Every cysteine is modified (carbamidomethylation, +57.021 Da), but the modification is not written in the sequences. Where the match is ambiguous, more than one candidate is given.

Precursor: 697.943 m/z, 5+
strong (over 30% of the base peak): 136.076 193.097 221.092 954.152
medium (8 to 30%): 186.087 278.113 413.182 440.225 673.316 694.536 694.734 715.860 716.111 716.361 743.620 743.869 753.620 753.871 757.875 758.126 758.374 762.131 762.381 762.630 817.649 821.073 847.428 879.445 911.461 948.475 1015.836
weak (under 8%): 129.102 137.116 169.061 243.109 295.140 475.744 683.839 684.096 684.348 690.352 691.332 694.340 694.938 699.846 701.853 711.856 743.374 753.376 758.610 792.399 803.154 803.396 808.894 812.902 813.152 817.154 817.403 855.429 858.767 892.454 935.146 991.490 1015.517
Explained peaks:
879.445 y(8)
440.225 y(8)²⁺
475.744 y(9)²⁺ +A
673.316 y(12)²⁺ +HEE
1015.517 y(19)²⁺
758.374 y(21)³⁺ +DK
821.073 y(23)³⁺ +ST
858.767 y(24)³⁺ +L
892.454 y(25)³⁺ +T
911.461 y(26)³⁺ +G
935.146 y(27)³⁺ +A
954.152 y(28)³⁺ +G
1015.836 y(30)³⁺ +GQ
221.092 b(2) +GY
278.113 b(3) +G
193.097 a(2)
694.340 precursor-H2O⁵⁺
694.536 precursor-NH3⁵⁺
186.087 GQ internal
243.109 GQG internal
136.076 immonium Y
694.734 precursor-NH3⁵⁺ 13C
694.938 precursor-NH3⁵⁺ 13C2
First choice: GYGYGQGAGTLSTDKGESLGIKHEEAPGHRPTTN
Match confidence: 0.90
Calculated monoisotopic mass: 3484.6607 Da; From protein: Cysteine and glycine-rich protein 1 (CSRP1, P21291); Location: 70-103

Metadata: Sampled organism(s): Homo sapiens. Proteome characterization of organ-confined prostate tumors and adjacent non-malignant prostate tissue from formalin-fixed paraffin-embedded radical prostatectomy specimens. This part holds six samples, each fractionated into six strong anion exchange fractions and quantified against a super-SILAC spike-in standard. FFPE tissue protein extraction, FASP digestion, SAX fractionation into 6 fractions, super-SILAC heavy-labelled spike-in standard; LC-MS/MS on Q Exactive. Conditions of this sample: material: prostate tissue, FFPE radical prostatectomy; extract: whole cell protein extract, FASP digest; method: super-SILAC spike-in, SAX fractionation, Q Exactive. Fragmented using HCD.